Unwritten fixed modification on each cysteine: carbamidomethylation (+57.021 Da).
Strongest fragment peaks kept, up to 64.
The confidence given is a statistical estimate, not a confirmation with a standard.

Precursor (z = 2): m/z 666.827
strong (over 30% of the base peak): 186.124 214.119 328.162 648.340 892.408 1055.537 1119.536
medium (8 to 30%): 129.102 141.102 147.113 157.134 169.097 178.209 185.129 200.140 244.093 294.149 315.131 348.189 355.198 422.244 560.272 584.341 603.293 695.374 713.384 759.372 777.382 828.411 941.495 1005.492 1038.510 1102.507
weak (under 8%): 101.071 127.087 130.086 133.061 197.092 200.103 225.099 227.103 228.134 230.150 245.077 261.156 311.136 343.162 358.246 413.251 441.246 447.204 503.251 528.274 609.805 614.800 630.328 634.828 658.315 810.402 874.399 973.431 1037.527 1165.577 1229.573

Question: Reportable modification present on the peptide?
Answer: Yes; oxidation on M10.

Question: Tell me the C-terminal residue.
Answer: Lysine (K)

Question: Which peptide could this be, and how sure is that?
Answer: {"NVNIDEPEKM(+15.99)K": "99%"}

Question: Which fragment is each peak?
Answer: y1-H2O at 129.10 | y1-NH3 at 130.09 | y1 at 147.11 | a2 at 186.12 | b2-NH3 at 197.09 | internal NI-CO at 200.14 | b2 at 214.12 | internal EP at 227.10 | internal NI at 228.13 | y2-CH4SO at 230.15 | internal DE at 245.08 | y2 at 294.15 | b3-NH3 at 311.14 | b3 at 328.16 | internal NID at 343.16 | internal PEK at 355.20 | y3-CH4SO at 358.25 | a4 at 413.25 | y3 at 422.24 | b4 at 441.25 | y8^2 at 503.25 | y9-CH4SO^2 at 528.27 | y9^2 at 560.27 | y5-CH4SO at 584.34 | y10^2 at 609.81 | y5-H2O at 630.33 | prec-CH4SO^2 at 634.83 | y5 at 648.34 | prec-NH3^2 at 658.32 | y6-CH4SO at 713.38 | y6-H2O at 759.37 | y6 at 777.38 | y7-CH4SO at 828.41 | y7-H2O at 874.40 | y7 at 892.41 | y8-CH4SO at 941.50 | y8 at 1005.49 | y9-CH4SO at 1055.54 | y9-NH3 at 1102.51 | y9 at 1119.54

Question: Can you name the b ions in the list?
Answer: b2, b3 and b4.

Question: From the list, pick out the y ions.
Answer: y1, y2, y3, y5, y6, y7, y8, y9 and y10.